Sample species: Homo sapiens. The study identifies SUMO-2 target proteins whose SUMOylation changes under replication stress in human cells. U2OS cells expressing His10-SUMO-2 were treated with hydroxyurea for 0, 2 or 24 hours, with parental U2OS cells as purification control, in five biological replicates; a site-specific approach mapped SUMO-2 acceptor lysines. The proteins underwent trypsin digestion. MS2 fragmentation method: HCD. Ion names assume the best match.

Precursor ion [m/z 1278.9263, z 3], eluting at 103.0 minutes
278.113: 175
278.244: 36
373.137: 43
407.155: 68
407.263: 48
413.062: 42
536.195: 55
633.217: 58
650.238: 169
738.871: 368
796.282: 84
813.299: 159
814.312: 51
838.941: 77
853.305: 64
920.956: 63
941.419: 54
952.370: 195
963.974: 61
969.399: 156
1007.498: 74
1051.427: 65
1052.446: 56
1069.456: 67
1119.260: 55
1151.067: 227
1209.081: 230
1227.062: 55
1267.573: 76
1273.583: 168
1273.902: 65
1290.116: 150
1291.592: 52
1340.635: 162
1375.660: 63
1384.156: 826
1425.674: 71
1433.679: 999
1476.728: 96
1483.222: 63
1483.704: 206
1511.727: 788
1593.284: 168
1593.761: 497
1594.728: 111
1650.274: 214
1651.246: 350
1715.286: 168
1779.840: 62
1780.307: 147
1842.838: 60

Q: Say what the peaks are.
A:
* 407.26 = y3
* 1476.73 = y12
* 738.87 = y12^2
* 838.94 = y14^2
* 963.97 = y16^2
* 1007.50 = y17^2
* 1151.07 = y20^2
* 1290.12 = y22^2
* 1340.64 = y23^2
* 1384.16 = y24^2
* 1433.68 = y25^2
* 1483.22 = y26^2
* 1511.73 = y27^2
* 1593.28 = y28^2
* 1650.27 = y29^2
* 278.11 = b2
* 407.16 = b3
* 536.20 = b4
* 650.24 = b5
* 813.30 = b6
* 969.40 = b8
* 1375.66 = y24-17^2
* 633.22 = b5-17
* 796.28 = b6-17
* 853.31 = b7-17
* 952.37 = b8-17
* 1051.43 = b9-17
* 373.14 = int(NEE)

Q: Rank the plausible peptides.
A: YNEENYGVVSTYDSSLSSYTVPLERDNSEEFLK - 0.99

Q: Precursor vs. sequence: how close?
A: The deviation from the calculated m/z of 1278.9217 is +3.6 ppm.